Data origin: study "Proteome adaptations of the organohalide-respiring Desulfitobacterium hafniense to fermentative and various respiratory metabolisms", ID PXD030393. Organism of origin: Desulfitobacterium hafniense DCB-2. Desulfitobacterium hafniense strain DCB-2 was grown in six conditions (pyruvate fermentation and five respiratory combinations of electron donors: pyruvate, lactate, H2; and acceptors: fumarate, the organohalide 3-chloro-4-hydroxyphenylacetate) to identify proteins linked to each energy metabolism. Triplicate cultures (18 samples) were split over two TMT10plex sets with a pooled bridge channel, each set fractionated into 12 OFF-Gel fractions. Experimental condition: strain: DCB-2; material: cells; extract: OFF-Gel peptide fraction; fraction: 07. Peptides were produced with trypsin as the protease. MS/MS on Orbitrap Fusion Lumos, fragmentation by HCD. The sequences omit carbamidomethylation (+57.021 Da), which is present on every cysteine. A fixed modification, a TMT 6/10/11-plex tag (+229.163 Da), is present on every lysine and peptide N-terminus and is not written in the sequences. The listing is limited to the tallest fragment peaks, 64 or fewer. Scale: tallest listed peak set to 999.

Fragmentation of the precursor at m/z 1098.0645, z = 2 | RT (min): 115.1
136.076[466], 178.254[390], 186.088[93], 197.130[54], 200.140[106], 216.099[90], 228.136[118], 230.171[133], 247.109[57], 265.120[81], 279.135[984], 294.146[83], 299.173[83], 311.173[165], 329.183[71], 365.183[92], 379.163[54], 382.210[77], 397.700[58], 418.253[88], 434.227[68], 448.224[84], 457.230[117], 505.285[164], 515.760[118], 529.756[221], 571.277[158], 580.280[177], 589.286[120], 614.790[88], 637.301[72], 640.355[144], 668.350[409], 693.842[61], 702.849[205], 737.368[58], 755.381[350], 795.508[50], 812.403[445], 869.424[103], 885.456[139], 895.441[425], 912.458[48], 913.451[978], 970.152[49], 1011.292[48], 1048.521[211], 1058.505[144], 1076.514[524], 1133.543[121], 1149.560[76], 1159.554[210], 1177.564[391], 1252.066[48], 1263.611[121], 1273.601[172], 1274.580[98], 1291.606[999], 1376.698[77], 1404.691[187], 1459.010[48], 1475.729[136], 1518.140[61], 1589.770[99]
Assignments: 279.135 [y2+], 418.253 [b2+], 505.285 [b3+], 668.350 [b4+], 755.381 [b5+], 812.403 [b6+], 913.451 [b7+], 1076.514 [b8+], 1177.564 [b9+], 1291.606 [b10+], 1404.691 [b11+], 1475.729 [b12+], 1589.770 [b13+], 737.368 [b5-H2O+], 895.441 [b7-H2O+], 1058.505 [b8-H2O+], 1159.554 [b9-H2O+], 1273.601 [b10-H2O+], 1274.580 [b10-NH3+], 640.355 [a4+], 885.456 [a7+], 1048.521 [a8+], 1263.611 [a10+], 1376.698 [a11+], 186.088 [int. AN], 200.140 [int. NI-CO], 216.099 [int. TN], 228.136 [int. NI], 247.109 [int. TY-H2O], 265.120 [int. TY], 299.173 [int. NIA], 311.173 [int. TNI-H2O], 329.183 [int. TNI], 379.163 [int. YTN], 136.076 [imm Y], 230.171 [whole tag]
Ranked matches:
- STSYSGTYTNIANLTLPY	very strong
Molecular formula: C96[13C]4H152N21[15N]O33
Calculated mass: 2194.0997 Da
Error: +6.7 ppm
Share of listed intensity explained: 76%
Cleavages seen: 13 of 17
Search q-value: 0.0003
Protein match: Putative cell wall binding repeat 2-containing protein (Dhaf_4482, B8FWI5)
Neutral mass: 2194.114 Da
Order taken from the database: S1-T2, L14-L16, P17-Y18